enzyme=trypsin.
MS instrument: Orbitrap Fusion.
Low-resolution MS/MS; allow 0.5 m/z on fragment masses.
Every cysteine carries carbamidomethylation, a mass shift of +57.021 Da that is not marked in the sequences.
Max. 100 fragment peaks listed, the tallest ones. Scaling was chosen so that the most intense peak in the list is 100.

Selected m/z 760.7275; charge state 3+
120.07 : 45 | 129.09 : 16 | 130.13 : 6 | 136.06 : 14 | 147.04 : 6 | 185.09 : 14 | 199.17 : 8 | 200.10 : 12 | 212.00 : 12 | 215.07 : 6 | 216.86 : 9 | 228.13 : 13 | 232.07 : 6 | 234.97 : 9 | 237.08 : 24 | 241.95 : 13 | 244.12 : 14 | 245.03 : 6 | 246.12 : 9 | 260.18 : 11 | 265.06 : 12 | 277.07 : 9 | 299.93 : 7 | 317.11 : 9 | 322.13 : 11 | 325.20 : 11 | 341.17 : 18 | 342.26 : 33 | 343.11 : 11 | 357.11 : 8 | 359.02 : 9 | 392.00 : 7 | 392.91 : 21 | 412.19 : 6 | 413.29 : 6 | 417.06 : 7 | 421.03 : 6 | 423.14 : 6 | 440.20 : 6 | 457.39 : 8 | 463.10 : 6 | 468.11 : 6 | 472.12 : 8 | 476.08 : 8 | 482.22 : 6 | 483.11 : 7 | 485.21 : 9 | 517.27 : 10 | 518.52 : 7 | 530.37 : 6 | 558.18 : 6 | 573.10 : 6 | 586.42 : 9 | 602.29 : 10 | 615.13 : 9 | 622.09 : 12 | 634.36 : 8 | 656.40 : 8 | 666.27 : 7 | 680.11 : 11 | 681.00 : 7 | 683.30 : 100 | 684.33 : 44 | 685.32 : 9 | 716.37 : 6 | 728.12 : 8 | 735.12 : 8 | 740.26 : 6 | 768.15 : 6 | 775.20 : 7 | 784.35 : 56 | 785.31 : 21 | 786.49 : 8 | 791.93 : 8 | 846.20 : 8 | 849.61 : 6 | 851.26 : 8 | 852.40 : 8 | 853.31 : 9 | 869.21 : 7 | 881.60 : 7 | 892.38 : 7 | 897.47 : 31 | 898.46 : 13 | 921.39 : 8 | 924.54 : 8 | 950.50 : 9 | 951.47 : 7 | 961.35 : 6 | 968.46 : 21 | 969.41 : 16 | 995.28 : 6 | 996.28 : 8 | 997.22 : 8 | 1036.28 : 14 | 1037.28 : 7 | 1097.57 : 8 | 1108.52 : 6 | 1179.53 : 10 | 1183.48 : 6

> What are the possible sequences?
{"TYGVCVLQDFEALTPNLLAR": 0.99}

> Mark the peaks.
120.07 [imm. F] | 136.06 [imm. Y] | 237.08 [a2 or y4++] | 246.12 [y2] | 265.06 [b2] | 322.13 [b3] | 341.17 [y3-H2O] | 342.26 [y6++] | 359.02 [y3] | 421.03 [b4] | 472.12 [y4] | 666.27 [y6-NH3] | 680.11 [b6] | 681.00 [b6 13C] | 683.30 [y6] | 684.33 [y6 13C] | 784.35 [y7] | 785.31 [y7 13C] | 791.93 [y14-H2O++] | 897.47 [y8] | 898.46 [y8 13C] | 921.39 [b8] | 950.50 [y9-H2O] | 961.35 [b17++] | 968.46 [y9] | 969.41 [y9 13C] | 1036.28 [b9] | 1037.28 [b9 13C] | 1097.57 [y10] | 1183.48 [b10]

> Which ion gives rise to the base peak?
At m/z 683.30 the ion is y6, which denotes the last 6 residues (PNLLAR), charge 1+.